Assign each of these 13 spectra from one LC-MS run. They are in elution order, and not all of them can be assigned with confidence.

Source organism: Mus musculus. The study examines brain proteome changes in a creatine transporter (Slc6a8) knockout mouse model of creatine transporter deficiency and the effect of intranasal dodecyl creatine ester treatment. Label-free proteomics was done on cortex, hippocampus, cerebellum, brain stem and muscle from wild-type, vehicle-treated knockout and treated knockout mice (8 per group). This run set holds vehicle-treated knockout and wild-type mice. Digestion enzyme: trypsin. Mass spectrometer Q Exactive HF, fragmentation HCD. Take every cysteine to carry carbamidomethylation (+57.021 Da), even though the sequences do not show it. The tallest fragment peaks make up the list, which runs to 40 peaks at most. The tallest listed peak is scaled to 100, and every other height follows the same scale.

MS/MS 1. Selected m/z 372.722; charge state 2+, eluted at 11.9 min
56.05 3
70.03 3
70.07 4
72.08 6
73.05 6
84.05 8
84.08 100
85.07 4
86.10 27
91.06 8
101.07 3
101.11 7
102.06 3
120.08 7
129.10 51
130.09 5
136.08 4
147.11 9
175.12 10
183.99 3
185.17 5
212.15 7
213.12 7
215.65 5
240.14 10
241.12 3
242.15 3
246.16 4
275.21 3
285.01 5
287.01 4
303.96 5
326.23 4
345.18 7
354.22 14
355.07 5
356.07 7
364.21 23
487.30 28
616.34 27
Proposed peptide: KELGAAR - likely, 70%
Neutral mass: 743.429 Da
Explained peaks: 175.12 = y1 | 246.16 = y2 | 487.30 = y5 | 616.34 = y6 | 240.14 = b2-H2O | 241.12 = b2-NH3 | 101.11 = a1 | 364.21 = parent-NH3++ | 242.15 = internal LGA | 84.05 = imm. E-H2O | 84.08 = imm. K-NH3 | 86.10 = imm. L/I | 102.06 = imm. E

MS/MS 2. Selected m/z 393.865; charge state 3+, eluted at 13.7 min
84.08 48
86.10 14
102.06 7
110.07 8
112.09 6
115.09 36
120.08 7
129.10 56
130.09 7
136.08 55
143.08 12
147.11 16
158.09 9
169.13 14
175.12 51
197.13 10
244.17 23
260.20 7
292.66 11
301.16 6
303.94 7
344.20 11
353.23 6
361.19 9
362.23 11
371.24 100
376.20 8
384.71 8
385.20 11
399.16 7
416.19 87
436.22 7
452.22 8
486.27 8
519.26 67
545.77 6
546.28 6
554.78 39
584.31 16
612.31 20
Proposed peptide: AASNLRDNYR - likely, 65%
Neutral mass: 1178.573 Da
Explained peaks: 175.12 = y1 | 452.22 = y3 | 519.26 = y8++ | 554.78 = y9++ | 143.08 = b2 | 158.09 = y1-NH3 | 545.77 = y9-H2O++ | 115.09 = a2 | 86.10 = imm. L/I | 112.09 = imm. R-NH3 | 136.08 = imm. Y | 546.28 = y9-H2O++ 13C

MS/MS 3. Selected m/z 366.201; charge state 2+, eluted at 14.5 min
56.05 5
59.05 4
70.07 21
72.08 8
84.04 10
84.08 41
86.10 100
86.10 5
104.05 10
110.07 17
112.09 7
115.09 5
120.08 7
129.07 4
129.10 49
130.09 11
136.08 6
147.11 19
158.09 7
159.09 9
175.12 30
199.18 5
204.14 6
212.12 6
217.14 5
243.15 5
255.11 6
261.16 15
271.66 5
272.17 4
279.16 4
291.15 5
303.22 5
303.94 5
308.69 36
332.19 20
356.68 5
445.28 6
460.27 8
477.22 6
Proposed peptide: no peptide assigned
Neutral mass: 730.387 Da

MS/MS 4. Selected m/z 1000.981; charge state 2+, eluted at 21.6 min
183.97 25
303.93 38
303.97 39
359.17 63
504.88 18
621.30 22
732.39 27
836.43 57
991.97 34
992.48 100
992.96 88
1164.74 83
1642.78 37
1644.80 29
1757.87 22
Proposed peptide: RSDSGKYCVVVENSTGSR - possible, 60%
Neutral mass: 1999.947 Da
Explained peaks: 621.30 = y6 | 1642.78 = y15 | 359.17 = b3 | 991.97 = parent-H2O++ | 992.48 = parent-NH3++

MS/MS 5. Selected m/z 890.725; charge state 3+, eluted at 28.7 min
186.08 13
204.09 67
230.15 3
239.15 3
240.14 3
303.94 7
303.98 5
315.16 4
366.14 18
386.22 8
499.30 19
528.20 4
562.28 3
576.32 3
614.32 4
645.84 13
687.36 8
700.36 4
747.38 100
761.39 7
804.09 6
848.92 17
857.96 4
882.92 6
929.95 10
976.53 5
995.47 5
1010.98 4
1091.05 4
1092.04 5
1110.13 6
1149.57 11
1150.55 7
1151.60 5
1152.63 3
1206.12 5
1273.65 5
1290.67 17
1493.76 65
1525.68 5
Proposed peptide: unidentified
Neutral mass: 2669.153 Da

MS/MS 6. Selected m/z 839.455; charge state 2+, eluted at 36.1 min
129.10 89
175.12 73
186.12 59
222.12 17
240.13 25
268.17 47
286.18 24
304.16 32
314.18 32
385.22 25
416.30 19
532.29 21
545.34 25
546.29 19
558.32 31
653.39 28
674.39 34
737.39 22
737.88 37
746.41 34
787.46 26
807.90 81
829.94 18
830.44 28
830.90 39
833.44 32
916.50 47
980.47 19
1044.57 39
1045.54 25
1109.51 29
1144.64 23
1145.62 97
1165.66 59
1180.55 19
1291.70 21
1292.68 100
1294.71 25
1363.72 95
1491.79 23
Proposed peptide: unidentified
Neutral mass: 1676.895 Da

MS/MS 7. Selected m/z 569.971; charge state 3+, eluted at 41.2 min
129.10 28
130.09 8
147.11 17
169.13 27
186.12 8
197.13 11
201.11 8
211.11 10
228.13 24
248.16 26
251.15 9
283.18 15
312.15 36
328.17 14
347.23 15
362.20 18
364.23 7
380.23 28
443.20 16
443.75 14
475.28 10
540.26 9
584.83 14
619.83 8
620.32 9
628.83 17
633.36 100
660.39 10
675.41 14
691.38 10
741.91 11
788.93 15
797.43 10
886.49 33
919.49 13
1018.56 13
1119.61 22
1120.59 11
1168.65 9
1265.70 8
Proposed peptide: MPVDPPGKPEVVDVTK - confident, 99%
Modified residues: none
Matched intensity: 69%
Bonds covered: 9 of 15
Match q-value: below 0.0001
Neutral mass: 1706.891 Da
Explained peaks: 147.11 = y1 | 248.16 = y2 | 347.23 = y3 | 660.39 = y6 | 886.49 = y8 | 443.75 = y8++ | 1168.65 = y11 | 584.83 = y11++ | 1265.70 = y12 | 633.36 = y12++ | 788.93 = y15++ | 328.17 = b3 | 443.20 = b4 | 129.10 = y1-H2O | 130.09 = y1-NH3 | 201.11 = a2 | 169.13 = internal PV-CO | 186.12 = internal GK | 197.13 = internal PV | 283.18 = internal PGK | 312.15 = internal PVD | 380.23 = internal PPGK | 540.26 = internal PEVVD

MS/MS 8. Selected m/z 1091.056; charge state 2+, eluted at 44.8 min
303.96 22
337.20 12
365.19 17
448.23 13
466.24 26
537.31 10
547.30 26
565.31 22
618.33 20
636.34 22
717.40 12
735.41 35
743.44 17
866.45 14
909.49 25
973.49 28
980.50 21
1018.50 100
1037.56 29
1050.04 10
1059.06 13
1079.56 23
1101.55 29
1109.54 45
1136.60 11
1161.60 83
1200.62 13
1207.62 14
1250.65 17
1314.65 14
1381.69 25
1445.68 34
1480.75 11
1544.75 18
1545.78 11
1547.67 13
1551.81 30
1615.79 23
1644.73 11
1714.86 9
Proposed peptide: unknown
Neutral mass: 2180.097 Da

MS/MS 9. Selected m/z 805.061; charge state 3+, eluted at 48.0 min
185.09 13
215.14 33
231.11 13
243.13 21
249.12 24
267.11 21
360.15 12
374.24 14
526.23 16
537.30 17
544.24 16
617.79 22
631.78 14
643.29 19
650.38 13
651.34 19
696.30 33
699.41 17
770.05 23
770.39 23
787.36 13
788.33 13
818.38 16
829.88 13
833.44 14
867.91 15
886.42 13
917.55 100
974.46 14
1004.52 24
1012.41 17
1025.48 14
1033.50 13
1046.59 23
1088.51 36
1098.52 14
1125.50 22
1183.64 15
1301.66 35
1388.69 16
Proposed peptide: EFTTTVVSCSPAELQTDASGGKK - possible, 60%
Neutral mass: 2412.161 Da
Explained peaks: 1301.66 = y13 | 651.34 = y13++ | 1388.69 = y14 | 818.38 = y16++ | 867.91 = y17++ | 360.15 = b3-H2O | 1125.50 = b22-NH3++ | 249.12 = a2

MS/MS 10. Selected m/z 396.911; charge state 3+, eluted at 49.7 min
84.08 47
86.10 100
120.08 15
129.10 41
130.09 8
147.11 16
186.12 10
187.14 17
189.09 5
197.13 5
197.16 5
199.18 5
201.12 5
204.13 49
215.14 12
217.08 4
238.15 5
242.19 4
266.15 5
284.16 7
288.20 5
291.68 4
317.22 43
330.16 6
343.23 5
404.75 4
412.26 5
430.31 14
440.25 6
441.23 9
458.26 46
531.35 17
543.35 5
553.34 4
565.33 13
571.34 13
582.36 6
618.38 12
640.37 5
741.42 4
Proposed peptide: KLTDISTIIGK - confident, 99%
Modified residues: none
Matched intensity: 87%
Bonds covered: 9 of 10
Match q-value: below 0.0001
Neutral mass: 1187.711 Da
Explained peaks: 147.11 = y1 | 204.13 = y2 | 317.22 = y3 | 430.31 = y4 | 531.35 = y5 | 618.38 = y6 | 242.19 = b2 | 343.23 = b3 | 458.26 = b4 | 571.34 = b5 | 129.10 = y1-H2O | 130.09 = y1-NH3 | 186.12 = y2-H2O | 440.25 = b4-H2O | 441.23 = b4-NH3 | 553.34 = b5-H2O | 640.37 = b6-H2O | 741.42 = b7-H2O | 543.35 = a5 | 187.14 = internal LT-CO | 189.09 = internal ST | 197.13 = internal LT-H2O | 201.12 = internal IS | 215.14 = internal LT | 217.08 = internal TD | 330.16 = internal LTD | 84.08 = imm. K-NH3 | 86.10 = imm. L/I

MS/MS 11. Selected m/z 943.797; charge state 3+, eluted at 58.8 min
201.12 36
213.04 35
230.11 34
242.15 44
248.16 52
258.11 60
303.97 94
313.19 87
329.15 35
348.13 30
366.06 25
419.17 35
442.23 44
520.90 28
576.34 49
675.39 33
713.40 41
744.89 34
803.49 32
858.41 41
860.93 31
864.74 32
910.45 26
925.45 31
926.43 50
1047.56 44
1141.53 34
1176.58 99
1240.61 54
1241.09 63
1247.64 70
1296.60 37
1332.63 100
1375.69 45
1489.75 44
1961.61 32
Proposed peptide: unidentified
Neutral mass: 2828.369 Da

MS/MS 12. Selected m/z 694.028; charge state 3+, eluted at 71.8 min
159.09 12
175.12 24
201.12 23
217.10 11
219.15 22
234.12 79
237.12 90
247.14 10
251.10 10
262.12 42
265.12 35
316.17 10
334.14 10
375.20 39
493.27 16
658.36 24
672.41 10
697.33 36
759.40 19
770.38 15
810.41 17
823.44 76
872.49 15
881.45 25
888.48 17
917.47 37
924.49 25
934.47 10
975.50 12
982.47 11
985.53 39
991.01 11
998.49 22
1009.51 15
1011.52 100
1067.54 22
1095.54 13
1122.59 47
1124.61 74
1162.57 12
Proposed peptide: no confident match
Neutral mass: 2079.062 Da

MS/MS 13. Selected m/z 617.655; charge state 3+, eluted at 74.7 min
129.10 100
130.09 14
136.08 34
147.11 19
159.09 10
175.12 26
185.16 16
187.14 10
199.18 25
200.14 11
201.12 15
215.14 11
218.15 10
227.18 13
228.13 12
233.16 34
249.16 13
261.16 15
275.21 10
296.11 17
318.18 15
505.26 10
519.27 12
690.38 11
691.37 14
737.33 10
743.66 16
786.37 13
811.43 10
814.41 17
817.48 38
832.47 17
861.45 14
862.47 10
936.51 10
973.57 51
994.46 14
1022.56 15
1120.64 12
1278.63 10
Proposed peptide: no reliable match
Neutral mass: 1849.943 Da